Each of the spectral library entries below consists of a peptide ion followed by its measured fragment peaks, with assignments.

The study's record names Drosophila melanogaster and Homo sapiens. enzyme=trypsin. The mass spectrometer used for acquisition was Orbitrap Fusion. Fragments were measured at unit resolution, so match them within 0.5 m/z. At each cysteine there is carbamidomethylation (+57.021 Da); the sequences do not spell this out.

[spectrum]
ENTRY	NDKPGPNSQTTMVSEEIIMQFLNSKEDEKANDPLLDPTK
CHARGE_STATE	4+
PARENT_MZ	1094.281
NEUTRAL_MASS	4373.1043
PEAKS
129.08 <67> (y1-H2O+)
147.15 <18> (y1+)
185.11 <41>
204.08 <17>
217.09 <18>
242.11 <39>
298.11 <26>
315.17 <20>
341.10 <32> (b3-NH3+)
345.17 <100> (y3+)
346.13 <55>
358.06 <25> (b3+)
359.09 <25>
426.18 <20>
460.11 <26> (y4+)
505.21 <22>
506.26 <22>
569.16 <42>
570.40 <17>
606.25 <16> (y11++)
627.33 <23>
628.29 <25>
662.19 <19>
670.78 <25> (y12++)
685.53 <19>
783.36 <86> (y7+)
784.39 <40> (y7+ iso1)
785.36 <32>
793.46 <23>
811.67 <21>
845.37 <29>
846.41 <22>
849.32 <24>
850.26 <21>
851.98 <70>
852.82 <30>
858.39 <61> (b16++)
859.08 <21>
892.35 <19>
898.23 <20> (y8+)
900.72 <18>
914.30 <23>
915.36 <31> (b17++)
957.49 <26> (y17++)
971.57 <18> (b18++)
972.37 <18>
1002.61 <23>
1005.44 <34>
1013.55 <33>
1014.59 <46>
1037.37 <17> (b19++)
1061.86 <17>
1083.35 <20> (y10+)
1087.88 <56> (y19++)
1088.91 <17>
1089.90 <32> (prec-H2O++++)
1090.69 <20>
1091.59 <31>
1101.48 <22> (b20++)
1112.53 <17> (y29+++ or a11+)
1140.43 <18> (b11+)
1143.45 <18>
1151.71 <33> (y20++)
1217.53 <52> (y21++)
Assignment confidence: 99%

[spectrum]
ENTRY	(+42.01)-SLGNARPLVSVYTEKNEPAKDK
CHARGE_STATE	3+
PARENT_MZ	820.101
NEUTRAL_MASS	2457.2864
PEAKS
129.07 <66> (y1-H2O+)
130.05 <14>
136.05 <35> (immonium Y)
147.03 <19> (y1+)
175.06 <12>
200.14 <16>
225.15 <13>
226.10 <13>
244.06 <11> (y2-H2O+)
262.08 <36> (y2+)
297.21 <12>
465.10 <18>
475.86 <14> (b9++)
510.24 <22>
519.27 <11> (b10++)
520.37 <12>
558.23 <49> (y5+)
559.35 <24> (y5+ iso1)
560.20 <11>
580.33 <17> (y10++)
641.18 <15> (b6+)
661.98 <21> (y11++)
669.23 <16> (y6-H2O+)
687.17 <11> (y6+)
754.77 <12> (y13++)
765.37 <17> (b14++)
766.26 <14>
771.57 <39> (b21+++)
777.30 <24> (y21+++)
801.32 <28> (y7+)
802.38 <22>
808.48 <15>
810.89 <27>
811.87 <12>
814.34 <100> (prec-H2O+++)
815.02 <20>
851.37 <16> (b8+)
877.52 <12> (b16-H2O++)
886.61 <16> (b16++)
909.84 <14>
929.38 <19> (y8+)
930.32 <12> (y8+ iso1)
942.27 <14>
948.47 <11>
950.55 <33> (b9+)
951.43 <43> (b17++)
1013.33 <11>
1014.50 <13>
1019.47 <20> (b10-H2O+)
1020.47 <15>
1034.91 <11> (b19++)
1037.51 <38> (b10+)
1038.40 <15> (b10+ iso1)
1058.55 <14> (y9+)
1059.40 <14>
1099.46 <30> (b20++)
1108.64 <35> (y20++)
1109.56 <13>
1136.51 <42> (b11+)
1137.49 <21> (b11+ iso1)
1157.10 <18>
1159.44 <21> (y10+)
1160.41 <11> (y10+ iso1)
1165.62 <18>
Assignment confidence: 99%

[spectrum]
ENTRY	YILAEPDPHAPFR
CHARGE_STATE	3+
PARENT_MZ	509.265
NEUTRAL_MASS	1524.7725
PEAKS
120.16 <11> (immonium F)
129.20 <18>
130.17 <8>
136.14 <84> (immonium Y)
137.09 <8>
141.16 <23>
143.17 <11>
147.15 <9>
157.13 <42> (y1-H2O+)
169.14 <36>
173.12 <9>
175.17 <18> (y1+)
185.14 <50>
186.14 <10>
187.16 <26>
201.14 <21>
207.17 <8>
213.11 <12>
215.17 <18>
227.22 <8>
235.16 <24>
249.18 <81> (a2+)
250.20 <15>
277.14 <25> (b2+)
288.23 <11>
314.27 <30> (y5++)
359.23 <9>
361.16 <19>
362.81 <100> (y6++)
403.26 <92>
416.38 <10>
417.23 <10>
419.25 <26> (y3+)
420.26 <11>
435.38 <9>
468.92 <61> (y8++)
488.24 <15>
490.25 <34> (y4+)
491.27 <11> (y4+ iso1)
500.39 <17>
524.40 <35>
533.28 <10> (y9++)
601.29 <20>
619.22 <13>
620.19 <8>
625.17 <8>
625.90 <12>
627.22 <11> (y5+)
637.23 <52>
638.23 <8>
672.31 <20>
708.23 <43>
717.23 <12>
724.25 <50> (y6+)
725.27 <26> (y6+ iso1)
789.28 <8>
805.30 <54>
806.33 <10>
831.37 <9>
833.35 <18>
835.34 <30>
906.35 <15>
936.33 <22>
937.31 <15>
Assignment confidence: 99%

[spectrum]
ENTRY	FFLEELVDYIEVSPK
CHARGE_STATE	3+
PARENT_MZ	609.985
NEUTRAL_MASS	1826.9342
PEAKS
120.11 <38> (immonium F)
129.04 <7> (y1-H2O+)
136.04 <94> (immonium Y)
137.06 <10>
147.08 <13> (y1+)
215.13 <24>
226.13 <11> (y2-H2O+)
233.11 <10>
243.08 <26>
244.16 <62> (y2+)
245.16 <8>
249.14 <13>
251.10 <28>
258.98 <8>
261.18 <12>
267.09 <23> (a2+)
277.06 <8> (b2-H2O+)
279.07 <14>
295.13 <31> (b2+)
328.13 <8>
331.21 <65> (y3+)
332.15 <12>
355.04 <7>
372.14 <35>
390.11 <12> (b3-H2O+ or b6++)
406.07 <7>
408.17 <16> (b3+)
412.17 <8> (y4-H2O+)
430.18 <34> (y4+)
431.16 <10> (y4+ iso1)
474.17 <8>
485.16 <10>
492.17 <7>
519.14 <23> (b4-H2O+)
521.15 <9>
537.18 <14> (b4+)
538.09 <7> (b4+ iso1)
541.19 <15> (y5-H2O+)
553.30 <16>
559.23 <100> (y5+)
560.22 <29> (y5+ iso1)
620.25 <7>
621.17 <9>
632.21 <15>
633.28 <7>
638.19 <9>
666.14 <33> (b5+)
667.20 <12> (b5+ iso1)
672.28 <66> (y6+)
673.24 <28> (y6+ iso1)
734.35 <8>
751.32 <10> (a6+)
752.27 <7>
779.23 <28> (b6+)
780.24 <19>
835.36 <30> (y7+)
836.35 <18> (y7+ iso1)
878.34 <9> (b7+)
950.29 <64> (y8+)
951.33 <46> (y8+ iso1)
952.37 <9>
993.31 <11> (b8+)
994.27 <7> (b8+ iso1)
1049.45 <10> (y9+)
Assignment confidence: 99%

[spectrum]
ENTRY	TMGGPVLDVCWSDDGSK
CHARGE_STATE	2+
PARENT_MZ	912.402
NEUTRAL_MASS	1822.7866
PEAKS
120.08 <29>
129.07 <23> (y1-H2O+)
130.05 <17>
136.02 <14>
147.14 <15> (y1+)
157.04 <58>
159.06 <19> (immonium W)
169.09 <47>
185.08 <14>
197.11 <25>
205.11 <56> (a2+)
212.10 <19>
233.08 <24> (b2+)
254.12 <18>
274.11 <15> (y3-NH3+)
283.14 <37>
290.05 <14> (b3+)
291.14 <29> (y3+)
311.17 <29>
329.24 <13>
343.03 <13>
347.10 <22> (b4+)
357.03 <14>
396.17 <21>
401.15 <13>
406.15 <32> (y4+)
424.12 <17>
425.14 <26>
426.09 <16>
442.23 <13>
462.14 <14>
480.18 <20>
496.12 <14>
515.20 <19> (a6+)
521.15 <20> (y5+)
525.13 <31> (b6-H2O+)
539.19 <15>
540.19 <13>
543.16 <17> (b6+)
608.19 <52> (y6+)
611.35 <13>
638.24 <17> (b7-H2O+)
656.29 <19> (b7+)
657.22 <13>
678.91 <20>
739.37 <63> (y13++)
767.87 <20> (y14++)
787.29 <14>
794.23 <39> (y7+)
795.21 <17> (y7+ iso1)
796.20 <13>
838.37 <14>
839.36 <13>
854.93 <15>
903.61 <17> (prec-H2O++)
954.23 <86> (y8+)
955.23 <30> (y8+ iso1)
1053.30 <60> (y9+)
1054.27 <21> (y9+ iso1)
1150.45 <21>
1151.37 <13>
1168.33 <100> (y10+)
1169.33 <46> (y10+ iso1)
1281.43 <36> (y11+)
Assignment confidence: 99%